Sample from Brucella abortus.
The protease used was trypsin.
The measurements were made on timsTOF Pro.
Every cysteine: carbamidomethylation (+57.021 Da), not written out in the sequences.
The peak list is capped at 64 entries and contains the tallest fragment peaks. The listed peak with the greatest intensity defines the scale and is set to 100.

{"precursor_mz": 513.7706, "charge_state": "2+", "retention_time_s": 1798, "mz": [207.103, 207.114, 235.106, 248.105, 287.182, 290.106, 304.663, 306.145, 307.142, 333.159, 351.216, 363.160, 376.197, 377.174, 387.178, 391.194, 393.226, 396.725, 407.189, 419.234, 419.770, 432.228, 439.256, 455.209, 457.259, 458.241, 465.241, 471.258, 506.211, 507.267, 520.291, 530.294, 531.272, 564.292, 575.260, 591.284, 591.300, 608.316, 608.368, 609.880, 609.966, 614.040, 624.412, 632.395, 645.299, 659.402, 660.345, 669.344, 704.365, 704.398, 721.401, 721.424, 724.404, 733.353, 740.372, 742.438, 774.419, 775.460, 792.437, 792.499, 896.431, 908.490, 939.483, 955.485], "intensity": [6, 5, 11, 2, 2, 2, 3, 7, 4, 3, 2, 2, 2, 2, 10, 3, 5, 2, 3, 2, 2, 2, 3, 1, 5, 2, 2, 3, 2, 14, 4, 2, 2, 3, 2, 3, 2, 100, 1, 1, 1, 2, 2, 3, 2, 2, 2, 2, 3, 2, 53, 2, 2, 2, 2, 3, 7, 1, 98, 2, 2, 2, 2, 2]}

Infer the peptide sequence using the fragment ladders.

The precursor ion (m/z 513.7706, charge 2+) has a neutral mass of 1025.527 Da.

y ladder, starting at 19.018 for water plus a proton, read from the C-terminus:
y? 393.226: +374.208 = a gap that this step does not resolve
y? 507.267: +114.041 = N
y? 608.316: +101.049 = T
y? 721.401: +113.085 = L/I
y? 792.437: +71.036 = A
y? 955.485: +163.048 = Y
Step from the last y ion to MH+: 71.05 = A

Reading the b ions from the N-terminus, with a proton (1.007) as the start:
b2 235.106: +234.099 = possibly A + Y, or F + S, or H + P
b3 306.145: +71.039 = A
b4 419.234: +113.089 = L/I

The steps fix AYALTN<374.208>, where a mass stands for residues that they leave open. Mass does not tell L from I, so L stands for either.

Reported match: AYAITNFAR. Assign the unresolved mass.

- FAR: calculated 374.207, observed 374.208
The whole peptide comes to 1025.529 Da, against 1025.527 measured.

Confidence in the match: 99%
Assignments: 207.114 [a_2], 235.106 [b_2], 304.663 [y_5²⁺], 306.145 [b_3], 333.159 [NFA internal], 376.197 [y_3-NH3], 393.226 [y_3], 396.725 [y_7²⁺], 419.234 [b_4], 507.267 [y_4], 591.284 [y_5-NH3], 608.316 [y_5], 704.365 [y_6-NH3], 721.401 [y_6], 774.419 [y_7-H2O], 792.437 [y_7], 955.485 [y_8]